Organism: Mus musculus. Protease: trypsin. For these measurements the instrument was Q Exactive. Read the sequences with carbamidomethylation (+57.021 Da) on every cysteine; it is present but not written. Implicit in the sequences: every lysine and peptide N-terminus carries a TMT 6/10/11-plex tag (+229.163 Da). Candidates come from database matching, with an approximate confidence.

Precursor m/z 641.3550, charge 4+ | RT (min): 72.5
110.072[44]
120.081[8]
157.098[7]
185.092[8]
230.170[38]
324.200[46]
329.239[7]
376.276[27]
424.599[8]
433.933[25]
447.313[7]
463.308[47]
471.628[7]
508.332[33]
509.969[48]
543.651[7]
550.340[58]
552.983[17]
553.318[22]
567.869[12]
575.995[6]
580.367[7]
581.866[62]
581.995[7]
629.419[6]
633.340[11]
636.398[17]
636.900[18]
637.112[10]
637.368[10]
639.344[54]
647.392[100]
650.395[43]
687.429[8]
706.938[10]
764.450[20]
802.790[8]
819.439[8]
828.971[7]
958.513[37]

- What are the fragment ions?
  376.276 [y1+ +K] | 463.308 [y2+ +S] | 550.340 [y3+ +S] | 647.392 [y4+ +P] | 324.200 [y4++] | 819.439 [y6+ +GD] | 329.239 [b1+ +V] | 508.332 [b5++] | 581.866 [b6++ +F] | 650.395 [b7++ +H] | 433.933 [b7+++] | 706.938 [b8++ +L] | 471.628 [b8+++] | 764.450 [b9++ +N(+0.98)] | 509.969 [b9+++] | 828.971 [b10++ +E] | 552.983 [b10+++] | 581.995 [b11+++ +S] | 958.513 [b13++ +GD] | 639.344 [b13+++] | 157.098 [int. PS-CO] | 185.092 [int. PS] | 687.429 [int. LSKE] | 110.072 [imm H] | 120.081 [imm F] | 230.170 [intact tag] | 553.318 [b10+++ 13C]

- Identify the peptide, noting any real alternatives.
  #1 VLSKEFHLN(+0.98)ESGDPSSK: 98%

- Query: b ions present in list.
  b1, b5, b6, b7, b8, b9, b10, b11 and b13.

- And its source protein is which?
  Protein SET (Set, Q9EQU5), residues 150 to 166; the same sequence is also encoded elsewhere (other genes: 1).

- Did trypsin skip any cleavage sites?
  After K4; 1 in total.

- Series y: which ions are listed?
  y1, y2, y3, y4 and y6.